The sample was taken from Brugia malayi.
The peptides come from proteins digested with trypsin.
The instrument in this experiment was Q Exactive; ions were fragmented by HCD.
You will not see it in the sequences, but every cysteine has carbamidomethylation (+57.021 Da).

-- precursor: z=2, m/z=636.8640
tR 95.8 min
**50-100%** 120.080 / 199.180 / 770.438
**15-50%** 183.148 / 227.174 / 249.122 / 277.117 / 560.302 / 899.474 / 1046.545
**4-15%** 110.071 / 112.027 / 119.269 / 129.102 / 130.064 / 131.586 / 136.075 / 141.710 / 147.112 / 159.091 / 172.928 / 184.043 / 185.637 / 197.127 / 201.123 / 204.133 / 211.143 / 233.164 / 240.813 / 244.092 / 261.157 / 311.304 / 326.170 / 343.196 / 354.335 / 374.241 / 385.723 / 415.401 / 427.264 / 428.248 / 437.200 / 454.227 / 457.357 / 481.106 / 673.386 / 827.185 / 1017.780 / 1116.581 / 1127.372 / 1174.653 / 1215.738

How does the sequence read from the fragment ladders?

A neutral mass of 1271.713 Da follows from the precursor at m/z 636.8640 with charge 2+.

y-ion series, C-terminus onward, starting at 19.018 (water plus a proton):
y1 147.112: +128.094 = K
y2 204.133: +57.021 = G
y? 560.302: +356.169 = a stretch of undetermined residues
y? 673.386: +113.084 = L/I
y? 770.438: +97.052 = P
y? 899.474: +129.036 = E
y? 1046.545: +147.071 = F
From the end of the y ladder to the whole peptide (MH+): 226.18 = perhaps L/I + L/I

b-ion series, N-terminus onward, starting at 1.007 (a proton):
b2 227.174: +226.167 = perhaps L/I + L/I
b3 374.241: +147.067 = F

That gives [gap 226.167]FEPL[gap 356.169]GK; these steps do not settle the rest. Read L as L or I.

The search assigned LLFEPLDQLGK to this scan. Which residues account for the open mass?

226.167 Da is LL, whose residues add up to 226.168.
356.169 Da is DQL, whose residues add up to 356.170.
Whole peptide: calculated 1271.713 Da, measured 1271.713.

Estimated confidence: 0.99
Fragment ions: 147.112 is y1+; 204.133 is y2+; 560.302 is y5+; 673.386 is y6+; 770.438 is y7+; 385.723 is y7++; 899.474 is y8+; 1046.545 is y9+; 227.174 is b2+; 374.241 is b3+; 129.102 is y1-H2O+; 427.264 is y4-H2O+; 428.248 is y4-NH3+; 199.180 is a2+; 183.148 is int(PL-CO); 211.143 is int(PL); 233.164 is int(LF-CO); 244.092 is int(DQ); 249.122 is int(FE-CO); 261.157 is int(LF); 277.117 is int(FE); 326.170 is int(PLD); 454.227 is int(PLDQ); 120.080 is Imm-F